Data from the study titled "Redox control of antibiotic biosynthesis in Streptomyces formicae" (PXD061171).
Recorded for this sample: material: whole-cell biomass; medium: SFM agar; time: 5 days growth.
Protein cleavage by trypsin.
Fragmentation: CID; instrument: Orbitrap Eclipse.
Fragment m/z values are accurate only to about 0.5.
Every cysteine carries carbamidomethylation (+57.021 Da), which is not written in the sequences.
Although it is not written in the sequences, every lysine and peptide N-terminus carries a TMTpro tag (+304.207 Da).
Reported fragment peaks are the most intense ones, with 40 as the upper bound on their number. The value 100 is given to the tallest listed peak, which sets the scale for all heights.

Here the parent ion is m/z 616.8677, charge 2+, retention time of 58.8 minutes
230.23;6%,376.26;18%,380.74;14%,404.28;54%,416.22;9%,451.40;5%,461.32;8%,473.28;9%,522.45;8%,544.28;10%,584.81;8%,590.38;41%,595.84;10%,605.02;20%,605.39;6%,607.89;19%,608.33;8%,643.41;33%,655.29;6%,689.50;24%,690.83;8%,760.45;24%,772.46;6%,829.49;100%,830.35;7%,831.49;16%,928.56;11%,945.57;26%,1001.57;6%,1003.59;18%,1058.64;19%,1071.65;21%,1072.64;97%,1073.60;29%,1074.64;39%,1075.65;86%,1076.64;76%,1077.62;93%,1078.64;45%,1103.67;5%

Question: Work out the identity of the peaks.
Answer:
829.49  y8
404.28  b1
590.38  b3
643.41  y6
945.57  b7
689.50  b4
760.45  b5
1058.64  b8
607.89  parent-H2O++
376.26  a1
831.49  b6
928.56  b7-NH3
544.28  y5
473.28  y4
461.32  b2
830.35  y8 iso1
772.46  y7

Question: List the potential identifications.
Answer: VGEVAANIR 0.99

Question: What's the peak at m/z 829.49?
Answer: The identity of the m/z 829.49 peak is y8: the last 8 residues (GEVAANIR), charge 1+.

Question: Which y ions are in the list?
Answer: y4, y5, y6, y7 and y8.